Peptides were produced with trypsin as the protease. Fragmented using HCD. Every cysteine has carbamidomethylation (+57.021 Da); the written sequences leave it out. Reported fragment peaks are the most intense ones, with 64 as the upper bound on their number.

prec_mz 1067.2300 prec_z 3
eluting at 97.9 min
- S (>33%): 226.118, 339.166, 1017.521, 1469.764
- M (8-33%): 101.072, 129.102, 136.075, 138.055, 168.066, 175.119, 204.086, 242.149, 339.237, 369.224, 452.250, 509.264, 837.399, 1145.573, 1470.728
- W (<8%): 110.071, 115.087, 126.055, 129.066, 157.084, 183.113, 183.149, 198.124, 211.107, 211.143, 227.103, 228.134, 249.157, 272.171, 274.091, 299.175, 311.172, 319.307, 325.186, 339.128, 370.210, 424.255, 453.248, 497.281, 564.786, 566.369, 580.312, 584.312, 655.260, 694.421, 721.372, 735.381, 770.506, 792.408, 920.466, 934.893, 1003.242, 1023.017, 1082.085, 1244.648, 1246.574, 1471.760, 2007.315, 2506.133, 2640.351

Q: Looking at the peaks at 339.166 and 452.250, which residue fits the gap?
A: Between the peaks lies a gap of 113.084, matching leucine or isoleucine (L/I), for which the residue mass is 113.084.

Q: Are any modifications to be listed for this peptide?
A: Yes, it carries cyclisation to pyroglutamate on the N-terminus.

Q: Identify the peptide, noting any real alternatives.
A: (-17.03)-QVQLQQEAEPLKQVQPQVQPQAHSQPPR
Chance of being right: 99%

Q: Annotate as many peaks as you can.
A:
175.12 → y1
272.17 → y2
369.22 → y3
497.28 → y4
584.31 → y5
721.37 → y6
792.41 → y7
920.47 → y8
1017.52 → y9
509.26 → y9^2+
1145.57 → y10
1244.65 → y11
1469.76 → y13
735.38 → y13^2+
1082.09 → y19^2+
211.11 → b2
339.17 → b3
452.25 → b4
580.31 → b5
837.40 → b7
564.79 → y10-NH3^2+
183.11 → a2
311.17 → a3
424.26 → a4
183.15 → int(PL-CO)
198.12 → int(QP-CO)
211.14 → int(PL)
226.12 → int(QP)
227.10 → int(EP)
228.13 → int(VQ)
242.15 → int(QL)
325.19 → int(VQP)
339.24 → int(PLK)
370.21 → int(QLQ)
453.25 → int(QVQP)
566.37 → int(PLKQV)
694.42 → int(PLKQVQ)
101.07 → immonium Q
110.07 → immonium H